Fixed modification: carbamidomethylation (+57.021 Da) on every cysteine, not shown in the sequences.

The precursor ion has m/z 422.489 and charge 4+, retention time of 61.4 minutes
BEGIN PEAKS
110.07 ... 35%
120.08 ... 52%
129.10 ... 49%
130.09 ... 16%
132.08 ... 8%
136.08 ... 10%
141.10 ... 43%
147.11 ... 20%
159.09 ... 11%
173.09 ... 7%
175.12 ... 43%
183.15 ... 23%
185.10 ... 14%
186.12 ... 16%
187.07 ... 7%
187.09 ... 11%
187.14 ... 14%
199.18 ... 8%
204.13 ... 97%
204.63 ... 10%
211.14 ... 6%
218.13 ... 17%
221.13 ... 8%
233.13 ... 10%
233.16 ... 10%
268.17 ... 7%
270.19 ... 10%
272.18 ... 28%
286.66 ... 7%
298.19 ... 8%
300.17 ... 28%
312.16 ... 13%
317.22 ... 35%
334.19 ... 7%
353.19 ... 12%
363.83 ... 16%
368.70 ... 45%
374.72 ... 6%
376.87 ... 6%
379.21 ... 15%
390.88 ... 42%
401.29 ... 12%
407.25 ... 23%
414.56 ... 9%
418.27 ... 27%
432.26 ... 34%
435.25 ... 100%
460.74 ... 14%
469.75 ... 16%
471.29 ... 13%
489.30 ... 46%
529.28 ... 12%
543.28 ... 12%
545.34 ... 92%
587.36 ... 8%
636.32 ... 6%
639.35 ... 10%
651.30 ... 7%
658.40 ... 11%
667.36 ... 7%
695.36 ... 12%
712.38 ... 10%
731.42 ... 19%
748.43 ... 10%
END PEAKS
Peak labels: 147.11: y1 +K, 204.13: y2 +G, 317.22: y3 +L, 418.27: y4 +T, 489.30: y5 +A, 185.10: b1 +[Formyl]-R, 298.19: b2 +L, 435.25: b3 +H, 218.13: b3++, 695.36: b5 +PY, 469.75: b7++ +KD, 543.28: b8++ +F, 129.10: y1-H2O, 130.09: y1-NH3, 186.12: y2-H2O, 471.29: y5-H2O, 460.74: b7-H2O++, 270.19: a2, 407.25: a3, 667.36: a5, 173.09: internal AT, 110.07: imm(H), 120.08: imm(F), 136.08: imm(Y)
Putative peptide: [Formyl]-RLHPYKDFIATLGK
Estimated confidence: strong, 85%
Theoretical neutral mass: 1685.9253 Da; Intensity explained: 49%; Bonds covered: 11 of 13; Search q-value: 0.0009; From protein: Prostatic acid phosphatase (ACP3, P15309); Location: 180-193; Protein's organism: Homo sapiens; Order not shown by the fragments: P4-Y5, K6-D7

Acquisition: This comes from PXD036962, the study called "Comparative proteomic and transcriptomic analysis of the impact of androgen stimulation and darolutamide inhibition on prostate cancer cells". Sampled organism(s): Homo sapiens. Androgen-sensitive VCaP prostate cancer cells were stimulated with the synthetic androgen R1881 and treated with the AR antagonist darolutamide, and profiled by label-free proteomics at two time points. The study compares protein responses with transcript responses to androgen stimulation and AR inhibition. Sample conditions: strain: VCaP; material: prostate cancer cell line. Cleaved with trypsin. Setup: Q Exactive Plus, HCD.